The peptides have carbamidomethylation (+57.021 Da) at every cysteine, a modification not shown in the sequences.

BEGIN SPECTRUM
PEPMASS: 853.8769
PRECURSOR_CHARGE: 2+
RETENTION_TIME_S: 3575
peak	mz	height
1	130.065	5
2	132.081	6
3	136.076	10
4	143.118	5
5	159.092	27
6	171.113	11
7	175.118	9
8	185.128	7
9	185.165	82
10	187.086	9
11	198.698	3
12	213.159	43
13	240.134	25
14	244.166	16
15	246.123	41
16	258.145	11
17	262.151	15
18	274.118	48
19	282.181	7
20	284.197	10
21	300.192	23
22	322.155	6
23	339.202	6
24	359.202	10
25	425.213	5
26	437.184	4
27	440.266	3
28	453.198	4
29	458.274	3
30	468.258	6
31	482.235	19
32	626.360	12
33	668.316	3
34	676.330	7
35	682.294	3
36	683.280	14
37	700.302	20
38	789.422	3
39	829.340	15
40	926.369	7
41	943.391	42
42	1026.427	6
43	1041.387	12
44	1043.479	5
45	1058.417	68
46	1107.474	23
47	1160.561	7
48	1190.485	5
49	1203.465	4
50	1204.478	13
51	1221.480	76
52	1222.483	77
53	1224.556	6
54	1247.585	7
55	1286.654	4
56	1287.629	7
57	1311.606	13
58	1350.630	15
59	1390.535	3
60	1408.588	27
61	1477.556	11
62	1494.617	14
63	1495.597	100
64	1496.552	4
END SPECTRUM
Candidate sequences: {"LVSWYDNEW(diox)GYSR": 0.90}
Mass error: +1.2 ppm | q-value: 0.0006 | Stretches of unproven order: L1-V2
Fragment matches:
  136.076 Imm-Y
  159.092 Imm-W
  175.118 y1+
  185.165 a2+
  213.159 b2+
  246.123 internal-SW-CO
  262.151 y2+
  274.118 internal-SW
  282.181 b3-H2O+
  300.192 b3+
  425.213 y3+
  437.184 internal-SWY
  468.258 b4-H2O+
  482.235 y4+
  682.294 y5-H2O+
  683.280 y5-NH3+
  700.302 y5+
  829.340 y6+
  926.369 y7-NH3+
  943.391 y7+
  1041.387 y8-NH3+
  1058.417 y8+
  1203.465 y9-H2O+
  1221.480 y9+
  1222.483 y9+ isotope
  1390.535 y10-NH3+
  1477.556 y11-NH3+

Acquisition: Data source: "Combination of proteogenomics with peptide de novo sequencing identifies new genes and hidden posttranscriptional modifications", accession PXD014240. Sample organism: Sordaria macrospora. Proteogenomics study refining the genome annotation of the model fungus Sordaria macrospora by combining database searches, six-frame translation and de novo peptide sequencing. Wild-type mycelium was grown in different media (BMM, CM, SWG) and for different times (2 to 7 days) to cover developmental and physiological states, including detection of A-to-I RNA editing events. Recorded for this sample: strain: R19027 (wild type); genotype: wild type; genome: PRJNA391581; material: mycelium; time: 7 days; medium: BMM liquid medium; method: trypsin digestion, pH 8. Cleavage enzyme: trypsin.